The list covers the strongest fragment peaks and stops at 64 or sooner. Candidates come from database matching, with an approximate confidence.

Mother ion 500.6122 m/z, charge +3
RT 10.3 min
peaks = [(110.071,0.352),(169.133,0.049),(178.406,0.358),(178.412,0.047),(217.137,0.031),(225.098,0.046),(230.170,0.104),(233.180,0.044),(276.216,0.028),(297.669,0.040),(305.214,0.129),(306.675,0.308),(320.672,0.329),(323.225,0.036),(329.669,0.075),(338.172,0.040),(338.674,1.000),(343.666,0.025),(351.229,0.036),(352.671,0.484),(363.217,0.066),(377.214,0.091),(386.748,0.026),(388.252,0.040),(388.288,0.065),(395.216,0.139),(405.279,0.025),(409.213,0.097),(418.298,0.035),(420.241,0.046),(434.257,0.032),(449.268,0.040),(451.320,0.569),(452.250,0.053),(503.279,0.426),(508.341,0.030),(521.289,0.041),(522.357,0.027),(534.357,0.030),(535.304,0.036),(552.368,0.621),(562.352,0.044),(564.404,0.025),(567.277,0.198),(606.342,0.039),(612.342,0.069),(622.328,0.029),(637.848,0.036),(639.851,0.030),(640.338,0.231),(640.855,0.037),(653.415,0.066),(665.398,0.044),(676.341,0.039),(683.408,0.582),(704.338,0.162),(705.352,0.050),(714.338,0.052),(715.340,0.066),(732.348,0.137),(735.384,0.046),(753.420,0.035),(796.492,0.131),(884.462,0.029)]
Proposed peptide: (tmtpro)-M(ox)DHLMTK(tmtpro)
Estimated probability: 0.99
Lower-ranked matches: none found
Calculated monoisotopic mass: 1498.8133 Da | Error: +1.0 ppm | Matched intensity: 51% | Bonds covered: 6 of 6 | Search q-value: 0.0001 | Protein's organism: Homo sapiens | Measured neutral mass: 1498.815 Da | Order not fixed by the main ion series: none
Assignments: y2 at 552.368, y3 at 683.408, y1 at 451.320, b3++ at 352.671, b2-CH4SO at 503.279, immonium H at 110.071, b3-CH4SO at 640.338, b2 at 567.277, b3 at 704.338, y4 at 796.492, tag ion at 305.214, b4++ at 409.213, b1 at 452.250, y3-H2O at 665.398, a3 at 676.341, b4-CH4SO at 753.420, y2-H2O at 534.357, b5-CH4SO at 884.462, b3-H2O++ at 343.666

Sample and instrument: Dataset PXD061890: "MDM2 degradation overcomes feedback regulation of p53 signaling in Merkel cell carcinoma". The sample comes from Homo sapiens. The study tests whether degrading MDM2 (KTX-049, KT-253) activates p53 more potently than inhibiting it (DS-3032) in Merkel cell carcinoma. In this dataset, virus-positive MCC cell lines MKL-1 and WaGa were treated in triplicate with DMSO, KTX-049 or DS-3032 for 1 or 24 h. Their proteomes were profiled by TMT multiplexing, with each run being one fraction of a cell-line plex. The digesting enzyme was trypsin. Instrument used: Orbitrap Fusion Lumos. Fragmentation used: HCD.